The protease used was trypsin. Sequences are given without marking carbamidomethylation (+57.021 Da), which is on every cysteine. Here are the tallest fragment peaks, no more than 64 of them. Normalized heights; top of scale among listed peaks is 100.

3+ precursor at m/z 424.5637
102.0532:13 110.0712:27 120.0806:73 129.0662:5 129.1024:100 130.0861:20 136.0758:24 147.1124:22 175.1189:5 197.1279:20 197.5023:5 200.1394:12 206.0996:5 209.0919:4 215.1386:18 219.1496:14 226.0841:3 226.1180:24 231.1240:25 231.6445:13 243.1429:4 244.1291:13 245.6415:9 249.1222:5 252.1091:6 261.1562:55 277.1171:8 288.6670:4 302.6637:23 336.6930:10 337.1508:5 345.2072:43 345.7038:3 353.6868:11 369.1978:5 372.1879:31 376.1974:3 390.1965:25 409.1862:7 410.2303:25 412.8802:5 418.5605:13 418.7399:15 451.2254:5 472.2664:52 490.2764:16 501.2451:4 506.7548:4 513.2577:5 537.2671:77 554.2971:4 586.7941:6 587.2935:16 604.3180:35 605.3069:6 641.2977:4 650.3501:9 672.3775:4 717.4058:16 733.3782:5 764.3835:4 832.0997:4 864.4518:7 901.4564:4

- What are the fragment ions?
  * 102.0532 = a1+
* 110.0712 = imm. H
* 120.0806 = imm. F
* 129.1024 = y1-H2O+
* 130.0861 = y1-NH3+
* 147.1124 = y1+
* 215.1386 = a2+
* 243.1429 = y2-H2O+
* 244.1291 = y2-NH3+
* 245.6415 = b4-H2O++
* 249.1222 = int(FE-CO)
* 252.1091 = int(HN)
* 261.1562 = y2+
* 277.1171 = int(FE)
* 302.6637 = b5-H2O++
* 372.1879 = y3-H2O+
* 390.1965 = y3+
* 418.5605 = p-H2O+++
* 451.2254 = y7++
* 490.2764 = b4-H2O+
* 506.7548 = y8-NH3++
* 537.2671 = y4+
* 604.3180 = b5-H2O+
* 605.3069 = b5-NH3+
* 650.3501 = y5+
* 717.4058 = b6-H2O+
* 764.3835 = y6+
* 901.4564 = y7+

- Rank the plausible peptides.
  * ELKHNLFENK (prob. 99%)

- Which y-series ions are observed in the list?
  y1, y2, y3, y4, y5, y6 and y7.